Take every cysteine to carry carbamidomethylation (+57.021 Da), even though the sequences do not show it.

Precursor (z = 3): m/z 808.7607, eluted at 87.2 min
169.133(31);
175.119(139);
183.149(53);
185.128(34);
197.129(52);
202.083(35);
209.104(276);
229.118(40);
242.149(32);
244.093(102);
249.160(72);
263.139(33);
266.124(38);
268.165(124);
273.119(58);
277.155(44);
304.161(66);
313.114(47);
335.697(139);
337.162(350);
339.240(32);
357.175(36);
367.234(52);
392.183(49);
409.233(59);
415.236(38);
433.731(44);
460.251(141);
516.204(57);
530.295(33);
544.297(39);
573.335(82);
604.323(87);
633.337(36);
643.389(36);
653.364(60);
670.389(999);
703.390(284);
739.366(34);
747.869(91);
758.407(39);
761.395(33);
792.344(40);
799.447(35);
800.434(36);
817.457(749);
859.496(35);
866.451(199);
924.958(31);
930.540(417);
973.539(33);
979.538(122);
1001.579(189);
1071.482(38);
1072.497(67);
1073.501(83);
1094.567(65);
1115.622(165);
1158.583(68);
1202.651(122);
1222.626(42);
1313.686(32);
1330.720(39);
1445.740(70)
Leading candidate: AHQPGLVYIDQSNALFPLGVER
Match confidence: very strong
Modifications: none | Molecular formula: C110H170N30O32 | Error: +0.2 ppm | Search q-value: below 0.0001 | Source protein: Serine hydroxymethyltransferase-like domain-containing protein (MXAN_4593, Q1D3L2) | Position in protein: 181-202 | Stretches of unproven order: A1-H2, P4-L6, G19-V20
Fragment assignments:
y1	175.119
y2	304.161
y4	460.251
y5	573.335
y6	670.389
y6^2	335.697
y7	817.457
y7^2	409.233
y8	930.540
y9	1001.579
y10	1115.622
y11	1202.651
y12	1330.720
y13	1445.740
b2	209.104
b3	337.162
b6	604.323
b7	703.390
b8	866.451
b8^2	433.731
b9	979.538
b10	1094.567
b11	1222.626
b14^2	747.869
y6-17	653.364
y7-18	799.447
y7-17	800.434
y12-17	1313.686
internal AL	185.128
internal SN	202.083
internal ID	229.118
internal DQ	244.093
internal YI-28	249.160
internal VY	263.139
internal HQ	266.124
internal PGL	268.165
internal SNA	273.119
internal YI	277.155
internal IDQ	357.175
internal PGLV	367.234
internal YID	392.183
internal FPLG	415.236
internal PGLVY	530.295

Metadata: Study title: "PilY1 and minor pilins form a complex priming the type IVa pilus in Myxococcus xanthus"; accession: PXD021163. The sample is from Myxococcus xanthus DK 1622. The sample: strain: DK1622 derivative. The proteins underwent trypsin digestion. The mass spectrometer used for acquisition was Q Exactive.